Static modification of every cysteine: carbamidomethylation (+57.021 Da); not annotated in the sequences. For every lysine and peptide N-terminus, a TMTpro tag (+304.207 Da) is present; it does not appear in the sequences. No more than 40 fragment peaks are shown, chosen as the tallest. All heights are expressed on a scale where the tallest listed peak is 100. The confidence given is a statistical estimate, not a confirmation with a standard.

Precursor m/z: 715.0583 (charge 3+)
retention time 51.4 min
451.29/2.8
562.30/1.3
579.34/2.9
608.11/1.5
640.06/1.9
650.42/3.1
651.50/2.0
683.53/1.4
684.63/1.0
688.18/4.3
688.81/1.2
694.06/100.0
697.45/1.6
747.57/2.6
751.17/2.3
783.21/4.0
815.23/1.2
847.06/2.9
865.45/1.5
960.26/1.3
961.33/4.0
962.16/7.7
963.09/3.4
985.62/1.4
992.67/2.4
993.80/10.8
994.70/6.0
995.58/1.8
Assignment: M[+15.9949]RPGVACSVSQAQK, 90%
Precursor error: -0.2 ppm | Explained intensity: 6% | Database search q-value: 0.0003 | Source protein: Large ribosomal subunit protein uL6 (RPL9, P32969) | Species: Homo sapiens | Stretches of unproven order: M1-Q11
Marked peaks:
451.29/2.8 <y1>
562.30/1.3 <unassigned>
579.34/2.9 <y2>
608.11/1.5 <unassigned>
640.06/1.9 <unassigned>
650.42/3.1 <y3>
651.50/2.0 <unassigned>
683.53/1.4 <unassigned>
684.63/1.0 <unassigned>
688.18/4.3 <unassigned>
688.81/1.2 <unassigned>
694.06/100.0 <unassigned>
697.45/1.6 <unassigned>
747.57/2.6 <b11++>
751.17/2.3 <unassigned>
783.21/4.0 <unassigned>
815.23/1.2 <unassigned>
847.06/2.9 <unassigned>
865.45/1.5 <unassigned>
960.26/1.3 <unassigned>
961.33/4.0 <unassigned>
962.16/7.7 <unassigned>
963.09/3.4 <unassigned>
985.62/1.4 <unassigned>
992.67/2.4 <unassigned>
993.80/10.8 <unassigned>
994.70/6.0 <unassigned>
995.58/1.8 <unassigned>

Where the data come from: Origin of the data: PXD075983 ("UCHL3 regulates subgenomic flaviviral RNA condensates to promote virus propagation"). In terms of species, the sample is from Homo sapiens. Sample conditions: strain: HEK293; material: streptavidin pulldown of cell lysate; extract: biotinylated proteins (BASU proximity labelling, streptavidin enrichment); mixed conditions: ZIKV sfRNA-BoxB or control RNA motif, Zika virus or mock infection. Proteins were digested with trypsin. The spectra come from Q Exactive HF, and fragmentation was by CID. Low-resolution MS/MS; allow 0.5 m/z on fragment masses.